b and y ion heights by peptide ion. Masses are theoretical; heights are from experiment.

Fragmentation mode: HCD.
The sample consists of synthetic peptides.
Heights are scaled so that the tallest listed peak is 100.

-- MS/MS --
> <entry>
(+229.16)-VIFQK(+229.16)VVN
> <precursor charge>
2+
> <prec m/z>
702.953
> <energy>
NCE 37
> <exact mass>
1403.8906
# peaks
329.239 [100] "b1" | 442.323 [64] "b2" | 537.857 [82] "b5^2" | 587.392 [82] "b6^2" | 589.391 [19] "b3" | 636.926 [56] "b7^2" | 688.456 [15] "y4" | 717.450 [15] "b4" | 816.514 [13] "y5" | 963.582 [21] "y6" |
1076.667 [26] "y7"

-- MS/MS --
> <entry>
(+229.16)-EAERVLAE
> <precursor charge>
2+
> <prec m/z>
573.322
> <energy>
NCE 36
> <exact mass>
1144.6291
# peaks
148.060 [31] "y1" | 219.098 [50] "y2" | 332.182 [5] "y3" | 358.200 [95] "b4^2" | 358.701 [17] "y6^2" | 359.213 [40] "b1" | 407.735 [24] "b5^2" | 430.250 [43] "b2" | 464.277 [60] "b6^2" | 499.795 [74] "b7^2" |
559.292 [90] "b3" | 587.351 [45] "y5" | 715.394 [14] "b4" | 716.394 [14] "y6" | 787.431 [100] "y7" | 814.462 [7] "b5" | 927.546 [7] "b6"

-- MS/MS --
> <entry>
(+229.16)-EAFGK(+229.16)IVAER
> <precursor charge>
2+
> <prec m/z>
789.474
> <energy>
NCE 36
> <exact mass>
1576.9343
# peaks
175.119 [100] "y1" | 359.213 [62] "b1" | 375.199 [11] "y3" | 430.250 [33] "b2" | 474.267 [17] "y4" | 496.302 [14] "b5^2" | 501.319 [7] "y7^2" | 552.845 [33] "b6^2" | 574.853 [9] "y8^2" | 577.318 [20] "b3" |
587.351 [11] "y5" | 602.379 [44] "b7^2" | 610.372 [46] "y9^2" | 634.340 [12] "b4" | 637.897 [36] "b8^2" | 702.419 [57] "b9^2" | 944.609 [6] "y6" | 991.598 [34] "b5" | 1001.630 [37] "y7" | 1104.682 [23] "b6" |
1148.699 [35] "y8" | 1203.750 [31] "b7" | 1219.736 [89] "y9" | 1274.787 [22] "b8" | 1403.830 [93] "b9"

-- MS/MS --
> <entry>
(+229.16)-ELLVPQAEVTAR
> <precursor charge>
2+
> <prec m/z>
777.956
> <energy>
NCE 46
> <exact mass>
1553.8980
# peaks
175.119 [39] "y1" | 246.156 [9] "y2" | 347.204 [7] "y3" | 359.213 [100] "b1" | 446.272 [17] "y4" | 472.297 [81] "b2" | 575.315 [4] "y5" | 585.381 [81] "b3" | 646.352 [5] "y6" | 684.449 [50] "b4" |
774.410 [3] "y7" | 871.463 [31] "y8" | 909.561 [3] "b6" | 970.532 [7] "y9" | 1083.616 [6] "y10" | 1196.700 [7] "y11"

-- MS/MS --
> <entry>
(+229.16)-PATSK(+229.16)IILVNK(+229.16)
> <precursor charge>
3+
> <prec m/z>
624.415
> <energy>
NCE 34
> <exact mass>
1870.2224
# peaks
376.276 [75] "y1" | 398.260 [13] "b2" | 472.302 [48] "b5^2" | 490.319 [49] "y2" | 499.308 [8] "b3" | 528.845 [90] "b6^2" | 585.387 [100] "b7^2" | 589.387 [51] "y3" | 641.929 [84] "b8^2" | 643.452 [15] "y7^2" |
686.968 [10] "y8^2" | 691.463 [34] "b9^2" | 702.471 [54] "y4" | 737.492 [21] "y9^2" | 748.484 [11] "b10^2" | 773.011 [11] "y10^2" | 815.555 [28] "y5" | 928.639 [11] "y6"

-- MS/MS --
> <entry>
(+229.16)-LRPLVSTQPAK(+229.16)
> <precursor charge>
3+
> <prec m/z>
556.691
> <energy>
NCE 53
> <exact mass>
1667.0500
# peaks
250.181 [11] "b2^2" | 272.686 [5] "y3^2" | 298.708 [9] "b3^2" | 343.254 [54] "b1" | 355.250 [16] "b4^2" | 376.276 [100] "y1" | 387.240 [9] "y5^2" | 404.784 [7] "b5^2" | 447.313 [93] "y2" | 480.290 [2] "y7^2" |
499.355 [23] "b2" | 544.366 [68] "y3" | 562.853 [4] "b8^2" | 596.408 [5] "b3" | 672.424 [2] "y4" | 709.492 [9] "b4" | 773.472 [2] "y5" | 808.561 [4] "b5" | 895.593 [4] "b6" | 996.640 [4] "b7"

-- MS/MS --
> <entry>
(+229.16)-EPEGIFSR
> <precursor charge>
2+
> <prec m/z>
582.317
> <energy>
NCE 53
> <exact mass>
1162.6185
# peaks
175.119 [65] "y1" | 262.151 [14] "y2" | 359.213 [100] "b1" | 409.219 [7] "y3" | 456.266 [12] "b2" | 522.303 [2] "y4" | 579.325 [14] "y5" | 585.308 [26] "b3" | 642.330 [35] "b4" | 708.367 [2] "y6" |
755.414 [2] "b5" | 805.420 [9] "y7"

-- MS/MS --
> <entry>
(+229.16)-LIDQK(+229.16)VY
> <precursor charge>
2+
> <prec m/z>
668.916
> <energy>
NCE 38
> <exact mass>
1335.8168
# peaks
343.254 [80] "b1" | 456.338 [31] "b2" | 528.845 [67] "b5^2" | 571.365 [100] "b3" | 578.379 [42] "b6^2" | 638.407 [19] "y3" | 699.424 [16] "b4" | 766.466 [74] "y4" | 881.493 [33] "y5" | 994.577 [44] "y6"

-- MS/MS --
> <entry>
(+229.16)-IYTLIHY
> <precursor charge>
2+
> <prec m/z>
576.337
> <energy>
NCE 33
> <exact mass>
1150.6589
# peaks
319.140 [85] "y2" | 343.254 [7] "b1" | 432.224 [4] "y3" | 485.800 [25] "b6^2" | 506.318 [7] "b2" | 607.365 [28] "b3" | 720.449 [92] "b4" | 833.533 [100] "b5"